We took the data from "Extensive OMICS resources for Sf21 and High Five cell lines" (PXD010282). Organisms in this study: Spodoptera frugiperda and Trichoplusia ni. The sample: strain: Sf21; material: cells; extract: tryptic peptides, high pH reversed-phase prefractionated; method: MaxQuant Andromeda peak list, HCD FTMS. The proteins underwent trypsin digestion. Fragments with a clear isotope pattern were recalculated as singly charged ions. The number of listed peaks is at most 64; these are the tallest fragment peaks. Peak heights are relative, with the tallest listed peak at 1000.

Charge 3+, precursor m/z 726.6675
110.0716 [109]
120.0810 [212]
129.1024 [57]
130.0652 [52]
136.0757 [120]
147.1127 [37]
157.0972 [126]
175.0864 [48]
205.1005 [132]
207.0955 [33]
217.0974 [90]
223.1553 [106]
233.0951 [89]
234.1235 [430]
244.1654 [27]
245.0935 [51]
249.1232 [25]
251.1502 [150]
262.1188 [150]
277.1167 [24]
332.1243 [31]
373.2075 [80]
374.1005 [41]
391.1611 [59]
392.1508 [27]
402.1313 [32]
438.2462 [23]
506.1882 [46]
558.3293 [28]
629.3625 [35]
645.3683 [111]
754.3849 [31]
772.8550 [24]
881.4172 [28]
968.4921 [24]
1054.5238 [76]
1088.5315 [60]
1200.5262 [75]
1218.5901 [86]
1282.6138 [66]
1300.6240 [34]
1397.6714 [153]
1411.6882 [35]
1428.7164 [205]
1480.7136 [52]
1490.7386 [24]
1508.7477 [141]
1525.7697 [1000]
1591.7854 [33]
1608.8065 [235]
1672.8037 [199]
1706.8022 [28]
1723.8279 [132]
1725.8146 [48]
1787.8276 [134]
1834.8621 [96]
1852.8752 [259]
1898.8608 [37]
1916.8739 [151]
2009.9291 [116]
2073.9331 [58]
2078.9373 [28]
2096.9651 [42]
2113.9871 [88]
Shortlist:
1) NFEDM[Oxidation]PPSRPGSSDTSGRPK, 90%
Mods: oxidation on M5 | Mass error: -0.0 ppm | Intensity explained: 61% | Cleavages seen: 9 of 19 | Protein match: Eukaryotic translation initiation factor 4H isoform X1 (LOC118274793, A0A9R0DCT1) | Location: 241-260 | Stretches of unproven order: N1-F2, P7-R9, P10-D14, T15-R18
Peak assignments:
120.08: immonium F
129.10: y_1-H2O
147.11: y_1
234.12: a_2
244.17: y_2
245.09: b_2-NH3
249.12: int(FE-CO)
262.12: b_2
277.12: int(FE)
391.16: b_3
438.25: int(PPSR)
506.19: b_4
645.37: y_6
754.38: y_15-H2O++
1088.53: y_11
1411.69: y_14-NH3
1428.72: y_14
1508.75: y_15-NH3
1525.77: y_15
1608.81: y_16-CH4SO
1672.80: y_16
1723.83: y_17-CH4SO
1787.83: y_17
1852.88: y_18-CH4SO
1898.86: y_18-H2O
1916.87: y_18